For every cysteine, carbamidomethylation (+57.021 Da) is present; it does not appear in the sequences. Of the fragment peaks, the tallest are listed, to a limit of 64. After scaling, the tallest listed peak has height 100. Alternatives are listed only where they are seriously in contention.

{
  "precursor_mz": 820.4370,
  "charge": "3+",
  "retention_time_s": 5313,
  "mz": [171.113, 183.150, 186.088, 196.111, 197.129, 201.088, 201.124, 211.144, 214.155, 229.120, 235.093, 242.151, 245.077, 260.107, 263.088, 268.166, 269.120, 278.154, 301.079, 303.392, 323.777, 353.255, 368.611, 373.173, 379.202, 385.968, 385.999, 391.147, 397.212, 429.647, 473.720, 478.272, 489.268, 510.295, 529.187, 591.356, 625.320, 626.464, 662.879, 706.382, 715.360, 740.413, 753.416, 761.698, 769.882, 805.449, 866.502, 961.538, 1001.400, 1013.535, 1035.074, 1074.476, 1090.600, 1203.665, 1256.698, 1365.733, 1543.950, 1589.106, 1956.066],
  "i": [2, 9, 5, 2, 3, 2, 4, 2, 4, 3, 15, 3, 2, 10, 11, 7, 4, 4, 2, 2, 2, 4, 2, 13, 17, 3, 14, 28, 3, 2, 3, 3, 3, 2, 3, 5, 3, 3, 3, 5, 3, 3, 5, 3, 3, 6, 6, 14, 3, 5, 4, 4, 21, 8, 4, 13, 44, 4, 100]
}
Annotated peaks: {"y18": 1956.066, "b3": 391.147, "y3": 379.202, "a2": 235.093, "y9": 961.538, "internal EDK": 373.173, "b2": 263.088, "internal MQ": 260.107, "internal LP-CO": 183.150, "y11": 1203.665, "internal PIG": 268.166, "y7": 805.449, "y6": 706.382, "y5": 591.356, "internal QL-CO": 214.155, "y19++": 1035.074, "y2": 278.154, "internal VT": 201.124, "internal PIGLED": 625.320, "y4": 478.272, "internal QL": 242.151, "b14-NH3++": 769.882, "internal DL": 229.120, "internal PIGLE": 510.295, "b2-H2O": 245.077, "internal LP": 211.144, "internal IG": 171.113}
Possible sequences:
- MMQLPIGLEDKLEGVVDLVTMK, probability 0.99
Error: +0.3 ppm; Share of listed intensity explained: 61%; Bonds covered: 11 of 21; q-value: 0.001; Measured neutral mass: 2458.289 Da; Order not fixed by the main ion series: P5-K11, L12-E13, G14-V15, M21-K22

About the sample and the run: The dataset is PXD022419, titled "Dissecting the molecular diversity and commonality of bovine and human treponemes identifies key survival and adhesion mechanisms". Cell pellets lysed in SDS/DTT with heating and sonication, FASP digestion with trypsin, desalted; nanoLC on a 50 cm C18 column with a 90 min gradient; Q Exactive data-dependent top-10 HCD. Sample conditions: organism: Treponema phagedenis; material: cell pellet. Protease for the digest: trypsin. Run on Q Exactive.